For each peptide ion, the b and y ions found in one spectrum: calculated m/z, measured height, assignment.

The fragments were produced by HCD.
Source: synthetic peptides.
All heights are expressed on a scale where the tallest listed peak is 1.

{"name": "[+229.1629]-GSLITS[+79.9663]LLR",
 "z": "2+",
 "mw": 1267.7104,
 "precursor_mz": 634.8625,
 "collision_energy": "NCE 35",
 "mass": [175.12, 287.19, 288.20, 374.22, 401.29, 487.31, 600.39, 701.44],
 "rel": [1.000, 0.120, 0.280, 0.120, 0.330, 0.320, 0.520, 0.120],
 "assignment": ["y1+", "b1+", "y2+", "b2+", "y3+", "b3+", "b4+", "b5+"]}

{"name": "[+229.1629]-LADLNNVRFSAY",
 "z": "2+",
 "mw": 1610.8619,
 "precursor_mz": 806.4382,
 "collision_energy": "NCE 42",
 "mass": [182.08, 253.12, 343.25, 414.29, 487.22, 529.32, 563.33, 636.87, 642.40, 643.32, 680.38, 715.90, 742.39, 756.45, 856.43, 870.49, 969.56, 970.47, 1083.56, 1198.59, 1269.62],
 "rel": [0.110, 0.050, 0.360, 0.200, 0.010, 1.000, 0.110, 0.010, 0.300, 0.100, 0.040, 0.020, 0.100, 0.440, 0.070, 0.420, 0.100, 0.090, 0.640, 0.090, 0.200],
 "assignment": ["y1+", "y2+", "b1+", "b2+", "y4+", "b3+", "b8++", "b9++", "b4+", "y5+", "b10++", "b11++", "y6+", "b5+", "y7+", "b6+", "b7+", "y8+", "y9+", "y10+", "y11+"]}

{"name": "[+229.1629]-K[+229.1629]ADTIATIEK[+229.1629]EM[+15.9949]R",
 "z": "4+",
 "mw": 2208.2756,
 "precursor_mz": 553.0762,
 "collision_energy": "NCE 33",
 "mass": [175.12, 294.22, 322.15, 329.74, 387.25, 404.73, 437.77, 494.32, 529.83, 580.36, 587.04, 611.84, 630.05, 636.90, 679.06, 701.42, 718.90, 811.93],
 "rel": [0.355, 0.097, 0.177, 0.048, 0.968, 0.065, 0.145, 0.177, 0.258, 0.274, 0.194, 0.048, 1.000, 0.081, 0.129, 0.113, 0.145, 0.032],
 "assignment": ["y1+", "b1++", "y2+", "b2++", "b3++", "y4++", "b4++", "b5++", "b6++", "b7++", "b10+++", "y8++", "b11+++", "b8++", "b12+++", "b9++", "y10++", "y12++"]}

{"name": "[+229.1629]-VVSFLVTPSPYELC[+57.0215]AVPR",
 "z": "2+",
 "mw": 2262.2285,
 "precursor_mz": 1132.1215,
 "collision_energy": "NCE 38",
 "mass": [175.12, 272.17, 329.24, 371.24, 428.31, 442.28, 515.34, 602.31, 662.41, 715.39, 775.49, 844.43, 874.56, 975.61, 1104.55, 1159.69, 1191.58, 1288.64, 1389.68, 1488.75, 1601.84, 1748.90, 1835.94, 1935.00],
 "rel": [0.080, 0.240, 1.000, 0.050, 0.540, 0.060, 0.580, 0.050, 0.630, 0.220, 0.680, 0.040, 0.410, 0.270, 0.090, 0.040, 0.030, 0.430, 0.190, 0.170, 0.090, 0.040, 0.050, 0.020],
 "assignment": ["y1+", "y2+", "b1+", "y3+", "b2+", "y4+", "b3+", "y5+", "b4+", "y6+", "b5+", "y7+", "b6+", "b7+", "y9+", "b9+", "y10+", "y11+", "y12+", "y13+", "y14+", "y15+", "y16+", "y17+"]}

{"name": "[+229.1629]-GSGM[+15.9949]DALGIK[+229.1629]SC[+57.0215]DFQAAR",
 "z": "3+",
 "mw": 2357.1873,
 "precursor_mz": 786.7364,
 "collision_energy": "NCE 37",
 "mass": [175.12, 246.16, 287.19, 317.19, 374.22, 431.25, 592.32, 656.34, 693.31, 712.88, 741.39, 764.34, 797.93, 833.45, 867.38, 883.94, 890.96, 954.41, 1481.77],
 "rel": [0.389, 0.056, 0.111, 0.056, 0.056, 0.056, 1.000, 0.167, 0.167, 0.111, 0.333, 0.111, 0.056, 0.667, 0.056, 0.111, 0.111, 0.167, 0.056],
 "assignment": ["y1+", "y2+", "b1+", "y3+", "b2+", "b3+", "y5+", "y9++", "b5+", "y10++", "y11++", "b6+", "y12++", "y13++", "y7+", "b13++", "y14++", "y8+", "y11+"]}

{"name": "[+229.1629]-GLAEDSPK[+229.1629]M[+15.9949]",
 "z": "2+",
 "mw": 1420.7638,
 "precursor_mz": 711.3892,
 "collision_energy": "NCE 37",
 "mass": [287.19, 400.28, 471.31, 600.36, 620.36, 628.87, 707.40, 715.38, 802.41, 822.42, 899.47, 951.47, 1022.50, 1135.59],
 "rel": [0.160, 0.220, 0.180, 0.200, 0.060, 0.270, 0.120, 1.000, 0.330, 0.020, 0.030, 0.010, 0.030, 0.020],
 "assignment": ["b1+", "b2+", "b3+", "b4+", "y3+", "b8++", "y4+", "b5+", "b6+", "y5+", "b7+", "y6+", "y7+", "y8+"]}

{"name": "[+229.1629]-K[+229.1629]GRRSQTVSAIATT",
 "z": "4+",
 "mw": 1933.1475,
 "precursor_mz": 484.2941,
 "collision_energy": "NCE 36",
 "mass": [120.07, 221.11, 424.93, 457.96, 486.97, 510.65, 548.34, 572.02, 605.70, 729.95, 765.47, 822.01, 857.53],
 "rel": [0.280, 0.140, 0.010, 0.020, 0.270, 1.000, 0.790, 0.470, 0.030, 0.080, 0.350, 0.100, 0.030],
 "assignment": ["y1+", "y2+", "b7+++", "b8+++", "b9+++", "b10+++", "b11+++", "b12+++", "b13+++", "b9++", "b10++", "b11++", "b12++"]}

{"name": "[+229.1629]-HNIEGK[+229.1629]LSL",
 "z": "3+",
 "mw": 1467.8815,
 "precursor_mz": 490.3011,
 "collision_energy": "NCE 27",
 "mass": [110.07, 132.10, 219.13, 241.14, 297.68, 362.20, 367.23, 390.71, 438.27, 481.27, 569.34, 594.36, 625.88, 669.40, 689.48, 746.50, 875.54],
 "rel": [0.146, 0.208, 0.458, 0.875, 0.896, 1.000, 0.333, 0.250, 0.083, 0.709, 0.875, 0.313, 0.563, 0.146, 0.146, 0.917, 0.542],
 "assignment": ["Imm-H", "y1+", "y2+", "b2++", "b3++", "b4++", "b1+", "b5++", "y6++", "b2+", "b6++", "b3+", "b7++", "b8++", "y4+", "y5+", "y6+"]}

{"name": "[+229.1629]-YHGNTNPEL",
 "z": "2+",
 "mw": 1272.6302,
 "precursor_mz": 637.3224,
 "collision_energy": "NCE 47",
 "mass": [132.10, 261.14, 351.18, 358.20, 393.23, 401.71, 441.21, 458.73, 530.29, 587.31, 701.36, 802.40, 916.45],
 "rel": [0.060, 0.050, 0.650, 0.190, 1.000, 0.080, 0.050, 0.060, 0.630, 0.350, 0.320, 0.050, 0.110],
 "assignment": ["y1+", "y2+", "b4++", "y3+", "b1+", "b5++", "y8++", "b6++", "b2+", "b3+", "b4+", "b5+", "b6+"]}

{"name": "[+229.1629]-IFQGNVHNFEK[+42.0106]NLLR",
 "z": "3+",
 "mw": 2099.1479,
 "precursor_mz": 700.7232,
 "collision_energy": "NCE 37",
 "mass": [175.12, 288.20, 343.25, 401.29, 481.28, 490.32, 513.29, 515.33, 570.31, 606.83, 618.38, 643.85, 656.36, 675.40, 685.44, 708.37, 789.45, 793.42, 814.48, 850.44, 879.46, 888.51, 961.55, 963.53, 1025.57, 1075.59, 1212.65, 1482.78],
 "rel": [0.270, 0.050, 0.200, 0.050, 0.010, 0.240, 0.190, 0.080, 0.200, 0.210, 0.190, 0.050, 0.020, 0.240, 0.250, 0.060, 1.000, 0.030, 0.260, 0.060, 0.020, 0.540, 0.380, 0.030, 0.030, 0.680, 0.240, 0.020],
 "assignment": ["y1+", "y2+", "b1+", "y3+", "y7++", "b2+", "b7++", "y4+", "b8++", "y9++", "b3+", "b9++", "y10++", "b4+", "y5+", "b10++", "b5+", "b11++", "y6+", "b12++", "y14++", "b6+", "y7+", "b14++", "b7+", "y8+", "y9+", "y12+"]}